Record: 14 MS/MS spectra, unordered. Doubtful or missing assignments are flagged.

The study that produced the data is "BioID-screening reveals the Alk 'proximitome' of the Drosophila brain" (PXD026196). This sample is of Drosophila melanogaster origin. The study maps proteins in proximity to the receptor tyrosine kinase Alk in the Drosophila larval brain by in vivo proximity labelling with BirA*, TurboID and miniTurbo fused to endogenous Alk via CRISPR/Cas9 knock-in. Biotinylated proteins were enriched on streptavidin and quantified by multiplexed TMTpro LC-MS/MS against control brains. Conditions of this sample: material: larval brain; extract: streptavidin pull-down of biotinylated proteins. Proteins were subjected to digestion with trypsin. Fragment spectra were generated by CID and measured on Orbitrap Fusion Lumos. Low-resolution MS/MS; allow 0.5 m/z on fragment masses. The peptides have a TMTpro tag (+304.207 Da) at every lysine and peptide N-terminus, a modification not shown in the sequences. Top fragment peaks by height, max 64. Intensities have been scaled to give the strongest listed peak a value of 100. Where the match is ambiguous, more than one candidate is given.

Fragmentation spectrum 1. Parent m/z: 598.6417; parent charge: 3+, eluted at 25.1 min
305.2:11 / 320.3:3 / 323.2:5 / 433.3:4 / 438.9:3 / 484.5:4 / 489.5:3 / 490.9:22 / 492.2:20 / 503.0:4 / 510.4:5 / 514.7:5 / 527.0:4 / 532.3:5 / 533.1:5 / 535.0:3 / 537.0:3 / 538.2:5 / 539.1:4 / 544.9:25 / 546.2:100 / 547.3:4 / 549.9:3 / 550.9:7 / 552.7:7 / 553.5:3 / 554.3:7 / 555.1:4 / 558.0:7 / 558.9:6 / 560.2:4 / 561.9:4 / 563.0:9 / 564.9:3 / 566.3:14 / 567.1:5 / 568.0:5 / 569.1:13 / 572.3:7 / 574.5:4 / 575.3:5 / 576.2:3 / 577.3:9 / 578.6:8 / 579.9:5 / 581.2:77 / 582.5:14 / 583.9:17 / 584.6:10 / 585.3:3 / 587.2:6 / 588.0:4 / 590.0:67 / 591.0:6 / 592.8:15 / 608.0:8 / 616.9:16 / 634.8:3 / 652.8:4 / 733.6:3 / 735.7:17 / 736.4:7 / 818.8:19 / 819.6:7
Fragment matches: -
ID: no peptide assigned

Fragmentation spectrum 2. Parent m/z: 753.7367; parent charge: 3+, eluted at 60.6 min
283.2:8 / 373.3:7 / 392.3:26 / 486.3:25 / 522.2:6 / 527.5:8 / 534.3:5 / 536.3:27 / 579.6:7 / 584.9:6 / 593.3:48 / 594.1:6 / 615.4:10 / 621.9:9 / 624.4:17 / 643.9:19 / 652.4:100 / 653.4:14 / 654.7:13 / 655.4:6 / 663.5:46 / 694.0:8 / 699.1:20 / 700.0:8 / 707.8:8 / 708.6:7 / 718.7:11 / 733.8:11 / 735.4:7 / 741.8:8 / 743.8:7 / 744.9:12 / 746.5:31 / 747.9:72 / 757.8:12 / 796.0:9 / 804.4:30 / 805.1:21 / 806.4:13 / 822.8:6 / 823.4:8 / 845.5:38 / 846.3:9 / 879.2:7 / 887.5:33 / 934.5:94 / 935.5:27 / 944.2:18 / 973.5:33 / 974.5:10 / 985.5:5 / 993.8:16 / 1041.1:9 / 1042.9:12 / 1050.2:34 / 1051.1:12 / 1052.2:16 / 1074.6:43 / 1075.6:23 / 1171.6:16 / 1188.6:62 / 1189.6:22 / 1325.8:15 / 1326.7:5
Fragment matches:
373.3 → y3
392.3 → b1
486.3 → y4
536.3 → b7^2+
593.3 → b8^2+
615.4 → y5
624.4 → a3
643.9 → b9^2+
652.4 → b3
653.4 → b3 iso1
663.5 → y11^2+
699.1 → b10-18^2+
707.8 → b10^2+
746.5 → y6
747.9 → precursor-18^3+
757.8 → b11^2+
804.4 → y14^2+
806.4 → b5
845.5 → y7
846.3 → y7 iso1
887.5 → b13^2+
934.5 → b6 or y16^2+
944.2 → b14^2+
973.5 → y8
974.5 → y8 iso1
993.8 → b15^2+
1042.9 → b16^2+
1074.6 → y9
1075.6 → y9 iso1
1171.6 → y10-17
1188.6 → y10
1189.6 → y10 iso1
1325.8 → y11
1326.7 → y11 iso1
ID: SPYPGQHNTQVMELVVR 99%
Chemical formula: C93[13C]7H160N26[15N]2O29S
Error: +3.6 ppm
Bond coverage: 14 of 16
Source protein: receptor protein-tyrosine kinase (Alk, Q7KJ08)
Position in protein: 1405-1421

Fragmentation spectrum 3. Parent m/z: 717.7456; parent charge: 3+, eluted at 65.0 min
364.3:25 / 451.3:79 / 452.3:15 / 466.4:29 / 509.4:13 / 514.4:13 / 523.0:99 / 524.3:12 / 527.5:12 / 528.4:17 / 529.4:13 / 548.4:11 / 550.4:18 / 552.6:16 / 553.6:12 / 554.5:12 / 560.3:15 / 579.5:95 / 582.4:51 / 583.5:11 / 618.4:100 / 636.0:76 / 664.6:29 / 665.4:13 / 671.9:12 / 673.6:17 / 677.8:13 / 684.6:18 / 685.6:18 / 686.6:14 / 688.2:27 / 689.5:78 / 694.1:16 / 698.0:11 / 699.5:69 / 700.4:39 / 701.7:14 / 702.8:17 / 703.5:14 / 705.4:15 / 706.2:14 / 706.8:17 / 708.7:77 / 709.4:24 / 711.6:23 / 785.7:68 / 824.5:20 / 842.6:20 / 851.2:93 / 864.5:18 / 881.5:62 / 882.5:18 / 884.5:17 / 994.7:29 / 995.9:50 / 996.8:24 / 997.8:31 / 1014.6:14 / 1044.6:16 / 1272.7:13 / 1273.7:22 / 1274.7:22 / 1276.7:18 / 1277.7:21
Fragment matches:
451.3 → y1
452.3 → y1 iso1
466.4 → b9^2+
523.0 → b10^2+
554.5 → y7^2+
579.5 → b11^2+
582.4 → y2
583.5 → y2 iso1
618.4 → b4
636.0 → b12^2+
664.6 → b13^2+
689.5 → b5
785.7 → b15^2+
824.5 → y4
851.2 → b16^2+
864.5 → y5-17
881.5 → y5
882.5 → y5 iso1
994.7 → y6
1044.6 → b10
1277.7 → y9
ID: AANGAAGGGIILGNQMK 99%
Chemical formula: C80[13C]14H161N23[15N]4O27S
Error: +1.1 ppm
Bond coverage: 10 of 16

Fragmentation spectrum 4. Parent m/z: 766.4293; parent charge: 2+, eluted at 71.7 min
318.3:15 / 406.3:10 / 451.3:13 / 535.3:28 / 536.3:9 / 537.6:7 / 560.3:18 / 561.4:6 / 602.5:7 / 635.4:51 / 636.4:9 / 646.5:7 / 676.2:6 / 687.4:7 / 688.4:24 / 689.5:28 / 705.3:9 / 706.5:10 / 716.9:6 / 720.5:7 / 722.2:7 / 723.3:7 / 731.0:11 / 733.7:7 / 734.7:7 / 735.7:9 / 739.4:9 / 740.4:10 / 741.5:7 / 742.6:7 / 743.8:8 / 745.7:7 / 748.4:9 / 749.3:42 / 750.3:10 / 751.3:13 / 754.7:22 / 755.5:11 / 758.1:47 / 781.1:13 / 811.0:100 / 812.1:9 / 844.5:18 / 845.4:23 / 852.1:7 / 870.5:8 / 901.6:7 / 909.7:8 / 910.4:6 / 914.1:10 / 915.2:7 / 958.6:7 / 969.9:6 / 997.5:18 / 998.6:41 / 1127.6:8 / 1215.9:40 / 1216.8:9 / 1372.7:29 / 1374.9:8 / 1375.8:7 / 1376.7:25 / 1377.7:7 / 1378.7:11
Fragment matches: -
ID: none found

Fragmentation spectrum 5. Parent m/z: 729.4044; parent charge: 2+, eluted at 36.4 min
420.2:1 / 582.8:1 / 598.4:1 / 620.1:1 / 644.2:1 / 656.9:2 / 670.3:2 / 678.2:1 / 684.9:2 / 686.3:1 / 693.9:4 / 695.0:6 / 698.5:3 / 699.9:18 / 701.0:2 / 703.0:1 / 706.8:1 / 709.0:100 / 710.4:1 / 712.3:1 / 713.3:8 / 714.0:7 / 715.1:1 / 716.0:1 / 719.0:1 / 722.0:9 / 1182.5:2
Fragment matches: -
ID: unknown

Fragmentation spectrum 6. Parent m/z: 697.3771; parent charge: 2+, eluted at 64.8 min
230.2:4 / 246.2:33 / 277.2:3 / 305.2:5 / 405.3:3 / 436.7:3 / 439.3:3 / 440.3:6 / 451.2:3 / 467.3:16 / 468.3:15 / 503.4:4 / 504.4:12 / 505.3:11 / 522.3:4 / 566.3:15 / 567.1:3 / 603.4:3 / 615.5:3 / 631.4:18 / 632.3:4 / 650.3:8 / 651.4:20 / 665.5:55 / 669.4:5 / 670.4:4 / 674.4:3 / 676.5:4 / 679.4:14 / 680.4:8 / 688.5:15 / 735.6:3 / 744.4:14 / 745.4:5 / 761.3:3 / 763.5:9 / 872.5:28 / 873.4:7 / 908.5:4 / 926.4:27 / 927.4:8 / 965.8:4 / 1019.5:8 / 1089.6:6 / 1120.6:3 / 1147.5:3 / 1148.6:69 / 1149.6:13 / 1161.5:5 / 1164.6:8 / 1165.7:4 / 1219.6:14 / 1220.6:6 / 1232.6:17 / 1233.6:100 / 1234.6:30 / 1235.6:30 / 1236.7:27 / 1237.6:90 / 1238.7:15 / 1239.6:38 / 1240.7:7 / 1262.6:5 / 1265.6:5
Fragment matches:
246.2 → y2
440.3 → a1
468.3 → b1
522.3 → y4
603.4 → a2
631.4 → b2
650.3 → y5
688.5 → precursor-18^2+
744.4 → b3
763.5 → y6
872.5 → b4
873.4 → b4 iso1
908.5 → y7-18
926.4 → y7
927.4 → y7 iso1
1019.5 → b5
1120.6 → a6
1148.6 → b6
1149.6 → b6 iso1
1219.6 → b7
1220.6 → b7 iso1
ID: YYLQFEAR 98%
Chemical formula: C60[13C]7H97N13[15N]2O17
Error: +2.4 ppm
Bond coverage: 7 of 7
Source protein: receptor protein-tyrosine kinase (Alk, Q7KJ08)
Position in protein: 662-669

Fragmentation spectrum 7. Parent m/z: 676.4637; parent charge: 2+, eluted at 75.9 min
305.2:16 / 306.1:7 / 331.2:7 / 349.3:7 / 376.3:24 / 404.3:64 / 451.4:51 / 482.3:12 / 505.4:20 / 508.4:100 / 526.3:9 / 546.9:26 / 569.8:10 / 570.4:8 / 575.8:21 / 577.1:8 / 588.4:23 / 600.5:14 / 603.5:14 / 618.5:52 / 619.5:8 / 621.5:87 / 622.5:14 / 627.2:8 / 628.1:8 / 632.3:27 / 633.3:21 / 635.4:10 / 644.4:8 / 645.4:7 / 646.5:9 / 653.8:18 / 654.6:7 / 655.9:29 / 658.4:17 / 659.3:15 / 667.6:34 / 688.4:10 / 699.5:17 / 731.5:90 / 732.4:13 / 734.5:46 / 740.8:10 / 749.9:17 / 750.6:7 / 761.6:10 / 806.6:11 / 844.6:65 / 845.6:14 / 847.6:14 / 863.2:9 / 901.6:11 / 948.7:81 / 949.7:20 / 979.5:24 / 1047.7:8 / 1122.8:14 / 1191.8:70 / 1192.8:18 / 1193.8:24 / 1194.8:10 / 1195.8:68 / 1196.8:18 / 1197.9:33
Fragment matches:
376.3 → a1
404.3 → b1
451.4 → y1
505.4 → b2
508.4 → y2
600.5 → b3-18
603.5 → y3-18
618.5 → b3
619.5 → b3 iso1
621.5 → y3
622.5 → y3 iso1
667.6 → precursor-18^2+
731.5 → b4
732.4 → b4 iso1
734.5 → y4
844.6 → b5
845.6 → b5 iso1
847.6 → y5
901.6 → b6
948.7 → y6
949.7 → y6 iso1
ID: VTLIIGK 95%
Chemical formula: C51[13C]14H116N10[15N]4O15
Error: +2.4 ppm
Bond coverage: 6 of 6

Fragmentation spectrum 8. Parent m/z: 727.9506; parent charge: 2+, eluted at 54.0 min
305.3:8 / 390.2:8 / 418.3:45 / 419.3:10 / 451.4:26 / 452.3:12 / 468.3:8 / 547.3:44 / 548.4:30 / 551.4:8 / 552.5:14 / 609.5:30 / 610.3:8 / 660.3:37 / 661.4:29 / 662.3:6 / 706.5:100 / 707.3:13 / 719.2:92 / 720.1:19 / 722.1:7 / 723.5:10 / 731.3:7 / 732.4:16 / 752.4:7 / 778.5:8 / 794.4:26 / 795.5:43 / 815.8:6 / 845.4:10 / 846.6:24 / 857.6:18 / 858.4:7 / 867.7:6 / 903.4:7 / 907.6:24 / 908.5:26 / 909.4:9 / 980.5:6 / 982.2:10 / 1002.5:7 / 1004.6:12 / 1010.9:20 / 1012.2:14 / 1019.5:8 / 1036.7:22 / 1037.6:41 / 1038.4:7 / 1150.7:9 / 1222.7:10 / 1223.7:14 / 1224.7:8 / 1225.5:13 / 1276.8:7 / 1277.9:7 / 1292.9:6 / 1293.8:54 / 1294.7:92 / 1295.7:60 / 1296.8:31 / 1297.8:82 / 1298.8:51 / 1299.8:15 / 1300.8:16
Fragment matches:
390.2 → a1
418.3 → b1
419.3 → b1 iso1
451.4 → y1
547.3 → b2
552.5 → y2
609.5 → y3
610.3 → y3 iso1
660.3 → b3
723.5 → y4
794.4 → y5
845.4 → b5
907.6 → y6
1019.5 → y7-17
1036.7 → y7
ID: LEIANGTK isolated at M+1 90%
Chemical formula: C52[13C]14H114N12[15N]4O19
Bond coverage: 7 of 7

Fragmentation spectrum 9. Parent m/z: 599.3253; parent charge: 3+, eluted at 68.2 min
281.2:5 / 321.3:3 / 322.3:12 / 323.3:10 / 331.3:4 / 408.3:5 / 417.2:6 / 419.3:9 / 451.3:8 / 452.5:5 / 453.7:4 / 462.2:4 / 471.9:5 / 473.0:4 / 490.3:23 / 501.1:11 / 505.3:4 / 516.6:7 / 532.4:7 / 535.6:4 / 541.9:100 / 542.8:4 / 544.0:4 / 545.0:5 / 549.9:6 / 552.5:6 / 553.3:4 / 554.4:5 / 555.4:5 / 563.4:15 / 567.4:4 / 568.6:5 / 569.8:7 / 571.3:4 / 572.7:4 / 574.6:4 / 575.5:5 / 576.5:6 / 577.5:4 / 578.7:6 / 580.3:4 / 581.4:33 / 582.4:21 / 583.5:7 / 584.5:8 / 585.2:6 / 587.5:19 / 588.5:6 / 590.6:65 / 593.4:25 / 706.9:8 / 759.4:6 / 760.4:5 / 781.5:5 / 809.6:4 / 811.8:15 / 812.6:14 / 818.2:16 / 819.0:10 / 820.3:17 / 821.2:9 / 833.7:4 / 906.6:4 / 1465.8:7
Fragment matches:
281.2 → y4^2+
331.3 → y2
532.4 → b3
576.5 → y9^2+
593.4 → precursor-18^3+
759.4 → b5
811.8 → b12^2+
906.6 → b6
1465.8 → b11
ID: GVAINFITDDDRR 75%

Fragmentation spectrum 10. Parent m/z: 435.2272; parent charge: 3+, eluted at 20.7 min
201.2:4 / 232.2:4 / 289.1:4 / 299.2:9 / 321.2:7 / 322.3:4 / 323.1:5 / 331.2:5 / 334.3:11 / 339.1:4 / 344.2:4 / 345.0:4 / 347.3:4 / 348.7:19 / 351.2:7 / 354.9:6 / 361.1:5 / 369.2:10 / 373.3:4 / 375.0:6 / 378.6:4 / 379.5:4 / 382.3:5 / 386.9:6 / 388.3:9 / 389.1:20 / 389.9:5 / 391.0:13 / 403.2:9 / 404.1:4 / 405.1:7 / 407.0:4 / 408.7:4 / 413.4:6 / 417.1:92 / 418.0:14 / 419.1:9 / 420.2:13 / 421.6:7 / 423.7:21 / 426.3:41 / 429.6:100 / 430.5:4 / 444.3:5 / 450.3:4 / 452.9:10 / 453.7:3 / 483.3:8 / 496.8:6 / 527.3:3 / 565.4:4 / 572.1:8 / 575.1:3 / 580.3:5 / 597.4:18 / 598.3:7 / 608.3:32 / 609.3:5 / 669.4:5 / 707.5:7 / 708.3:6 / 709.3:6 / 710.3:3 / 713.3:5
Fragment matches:
232.2 → y2
299.2 → y5^2+
348.7 → y6^2+
369.2 → y3
429.6 → precursor-18^3+
483.3 → y4
597.4 → y5
598.3 → y5 iso1
608.3 → b3
609.3 → b3 iso1
707.5 → b4
ID: SSEVNNHGR 90%
Chemical formula: C46[13C]7H87N17[15N]2O19
Error: -0.3 ppm
Bond coverage: 5 of 8
Source protein: Arginine and glutamate-rich protein 1 (Arglu1, Q9VL63)
Position in protein: 43-51

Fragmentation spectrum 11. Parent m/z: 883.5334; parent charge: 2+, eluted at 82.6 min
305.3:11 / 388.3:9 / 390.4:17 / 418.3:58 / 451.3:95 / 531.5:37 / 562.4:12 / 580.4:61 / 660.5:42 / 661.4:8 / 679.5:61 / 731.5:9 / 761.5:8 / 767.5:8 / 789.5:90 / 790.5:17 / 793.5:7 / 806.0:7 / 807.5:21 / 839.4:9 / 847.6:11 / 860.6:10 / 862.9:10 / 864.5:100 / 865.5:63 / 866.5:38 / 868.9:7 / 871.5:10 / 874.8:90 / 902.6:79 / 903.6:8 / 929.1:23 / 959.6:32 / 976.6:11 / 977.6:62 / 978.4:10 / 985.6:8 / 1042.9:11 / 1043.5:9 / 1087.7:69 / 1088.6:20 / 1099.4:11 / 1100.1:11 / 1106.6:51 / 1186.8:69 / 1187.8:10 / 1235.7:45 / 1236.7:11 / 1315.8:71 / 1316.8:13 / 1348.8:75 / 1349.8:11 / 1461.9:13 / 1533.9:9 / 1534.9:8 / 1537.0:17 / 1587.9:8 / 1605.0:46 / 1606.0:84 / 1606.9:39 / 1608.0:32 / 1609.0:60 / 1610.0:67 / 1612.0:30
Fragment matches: -
ID: no peptide assigned

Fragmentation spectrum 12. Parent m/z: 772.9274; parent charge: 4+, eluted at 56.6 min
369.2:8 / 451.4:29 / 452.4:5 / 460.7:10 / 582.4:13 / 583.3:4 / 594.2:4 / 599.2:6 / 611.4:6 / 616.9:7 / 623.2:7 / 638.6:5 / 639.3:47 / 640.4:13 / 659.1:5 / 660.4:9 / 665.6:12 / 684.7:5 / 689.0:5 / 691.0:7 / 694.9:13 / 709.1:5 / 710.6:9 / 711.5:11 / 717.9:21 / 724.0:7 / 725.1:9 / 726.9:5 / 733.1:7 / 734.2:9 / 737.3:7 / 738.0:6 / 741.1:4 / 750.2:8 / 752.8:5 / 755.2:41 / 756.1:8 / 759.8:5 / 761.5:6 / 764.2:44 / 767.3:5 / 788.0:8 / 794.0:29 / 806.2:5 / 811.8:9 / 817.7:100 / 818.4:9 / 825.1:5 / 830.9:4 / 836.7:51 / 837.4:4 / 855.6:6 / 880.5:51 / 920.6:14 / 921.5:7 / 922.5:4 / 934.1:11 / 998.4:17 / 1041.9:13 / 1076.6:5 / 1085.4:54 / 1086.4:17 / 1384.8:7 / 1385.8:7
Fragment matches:
369.2 → b1^2+
451.4 → y1
452.4 → y1 iso1
582.4 → y2
583.3 → y2 iso1
611.4 → b6^2+
639.3 → y3
640.4 → y3 iso1
691.0 → y11^2+
710.6 → y4
734.2 → b9^2+
811.8 → y13^2+
920.6 → y6
921.5 → y6 iso1
934.1 → b13^2+
998.4 → b14^2+ or y17^2+
1041.9 → b15^2+
1085.4 → b16^2+
ID: KPASTQSSAQNSAQSSPLAGMK 95%
Chemical formula: C112[13C]21H225N31[15N]6O43S
Error: +0.0 ppm
Bond coverage: 11 of 21
Source protein: Dystrophin, isoform B (Dys, Q9VDW3)
Position in protein: 132-153

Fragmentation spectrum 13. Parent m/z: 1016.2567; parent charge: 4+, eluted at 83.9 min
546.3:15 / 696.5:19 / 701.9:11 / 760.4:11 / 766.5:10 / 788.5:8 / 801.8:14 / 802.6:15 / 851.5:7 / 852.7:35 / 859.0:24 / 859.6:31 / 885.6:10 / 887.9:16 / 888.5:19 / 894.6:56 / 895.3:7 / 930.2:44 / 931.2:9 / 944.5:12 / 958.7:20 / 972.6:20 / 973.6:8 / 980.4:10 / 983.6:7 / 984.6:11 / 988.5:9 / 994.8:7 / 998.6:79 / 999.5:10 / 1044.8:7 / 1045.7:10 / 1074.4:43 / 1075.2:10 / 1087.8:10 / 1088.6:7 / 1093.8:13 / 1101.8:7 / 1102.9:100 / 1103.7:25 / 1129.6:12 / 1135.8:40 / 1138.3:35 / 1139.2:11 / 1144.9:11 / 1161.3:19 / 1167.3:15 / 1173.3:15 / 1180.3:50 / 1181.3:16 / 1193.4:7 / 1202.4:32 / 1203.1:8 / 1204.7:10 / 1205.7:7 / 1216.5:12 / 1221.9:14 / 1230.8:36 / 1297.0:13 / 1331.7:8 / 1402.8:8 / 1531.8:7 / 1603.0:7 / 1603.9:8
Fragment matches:
546.3 → y4
760.4 → y6
788.5 → b4
852.7 → y15^2+
859.6 → b5
894.6 → b14^2+
930.2 → b15^2+
944.5 → y17^2+ or a6
958.7 → b16^2+
972.6 → b6
973.6 → b6 iso1
984.6 → y8-18
1044.8 → b18^2+
1045.7 → y19^2+
1074.4 → y20^2+
1087.8 → b7
1102.9 → y21^2+
1135.8 → b20-18^2+
1138.3 → y22^2+
1144.9 → b20^2+
1180.3 → b21^2+
1193.4 → y24-18^2+
1202.4 → y24^2+
1204.7 → y10
1205.7 → y10 iso1
1221.9 → b22-18^2+
1230.8 → b22^2+
1331.7 → b9
1402.8 → b10
1531.8 → b11
1603.0 → y14
1603.9 → y14 iso1
ID: QNQLALDDEAEQGAAGGDSIATPTTVDSELTIEELR 99%
Chemical formula: C163[13C]7H278N44[15N]2O68
Error: +2.3 ppm
Bond coverage: 19 of 35
Source protein: Tetratricopeptide repeat protein 1 (Ttc1, Q9VEV3)
Position in protein: 41-76

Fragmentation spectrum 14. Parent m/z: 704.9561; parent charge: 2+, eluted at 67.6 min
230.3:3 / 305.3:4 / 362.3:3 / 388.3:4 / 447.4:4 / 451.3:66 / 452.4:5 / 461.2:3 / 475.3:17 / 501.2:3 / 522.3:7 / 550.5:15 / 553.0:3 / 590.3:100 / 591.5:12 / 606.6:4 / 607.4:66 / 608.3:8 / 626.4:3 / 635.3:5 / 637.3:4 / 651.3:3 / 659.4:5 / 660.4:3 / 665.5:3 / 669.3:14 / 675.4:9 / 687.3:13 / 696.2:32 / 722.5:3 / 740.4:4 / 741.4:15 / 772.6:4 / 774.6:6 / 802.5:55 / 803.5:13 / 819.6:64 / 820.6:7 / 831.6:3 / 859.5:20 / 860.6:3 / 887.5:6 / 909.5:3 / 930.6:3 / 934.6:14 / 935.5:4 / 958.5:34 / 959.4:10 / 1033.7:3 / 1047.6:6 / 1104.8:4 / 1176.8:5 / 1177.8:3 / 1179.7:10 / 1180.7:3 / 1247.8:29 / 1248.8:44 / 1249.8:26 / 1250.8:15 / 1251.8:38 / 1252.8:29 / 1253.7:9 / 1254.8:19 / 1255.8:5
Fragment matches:
362.3 → b1
447.4 → a2
451.3 → y1
452.4 → y1 iso1
475.3 → b2
550.5 → y2
590.3 → b3
591.5 → b3 iso1
607.4 → y3
608.3 → y3 iso1
696.2 → precursor-18^2+
774.6 → a5
802.5 → b5
803.5 → b5 iso1
819.6 → y5
820.6 → y5 iso1
859.5 → b6
860.6 → b6 iso1
930.6 → a7
934.6 → y6
935.5 → y6 iso1
958.5 → b7
959.4 → b7 iso1
1047.6 → y7
ID: GLDIVGVK 85%
Chemical formula: C52[13C]14H115N11[15N]4O17
Error: +2.1 ppm
Bond coverage: 6 of 7
Source protein: RNA helicase (Rs1, Q7JQN4)
Position in protein: 466-473